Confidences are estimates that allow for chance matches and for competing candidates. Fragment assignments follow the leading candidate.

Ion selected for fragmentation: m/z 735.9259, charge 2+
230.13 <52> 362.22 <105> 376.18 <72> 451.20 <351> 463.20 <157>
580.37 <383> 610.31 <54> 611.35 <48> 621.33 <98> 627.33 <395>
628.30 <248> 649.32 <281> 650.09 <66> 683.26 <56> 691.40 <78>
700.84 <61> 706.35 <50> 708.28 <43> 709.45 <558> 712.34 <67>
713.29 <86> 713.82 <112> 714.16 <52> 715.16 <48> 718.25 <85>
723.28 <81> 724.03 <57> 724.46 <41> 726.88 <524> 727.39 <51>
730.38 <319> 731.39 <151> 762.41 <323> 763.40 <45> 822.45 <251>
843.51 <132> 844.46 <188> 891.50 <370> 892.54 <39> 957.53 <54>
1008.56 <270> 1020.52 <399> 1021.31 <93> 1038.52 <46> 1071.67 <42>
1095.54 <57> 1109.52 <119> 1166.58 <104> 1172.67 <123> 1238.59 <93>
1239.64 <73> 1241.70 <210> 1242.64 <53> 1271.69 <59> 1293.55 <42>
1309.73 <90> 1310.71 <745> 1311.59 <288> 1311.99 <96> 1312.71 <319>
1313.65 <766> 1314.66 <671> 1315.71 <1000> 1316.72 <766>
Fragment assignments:
b1: 362.22
y1: 451.20
b2: 463.20
y2: 580.37
a3: 621.33
b3: 649.32
y3-H2O: 691.40
y3: 709.45
parent-H2O 2+: 726.88
b4: 762.41
b4 M+1: 763.40
y4: 822.45
b5: 891.50
b5 M+1: 892.54
y5: 1008.56
b6: 1020.52
y6: 1109.52
Best hit: (+304.21)-GTWIEEK(+304.21) [0.99]
Share of listed intensity explained: 34%
Bonds covered: 6 of 6
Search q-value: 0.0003
Protein: Trehalose 6-phosphate phosphatase (KY5_3677c, A0A291QB58)

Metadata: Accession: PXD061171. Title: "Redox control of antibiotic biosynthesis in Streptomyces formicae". Origin (species): Streptomyces formicae. Sample conditions: material: whole-cell biomass; medium: SFM agar; time: 5 days growth. Protease for the digest: trypsin. Instrument: Orbitrap Eclipse (fragmentation by CID). Fragment tolerance: 0.5 m/z.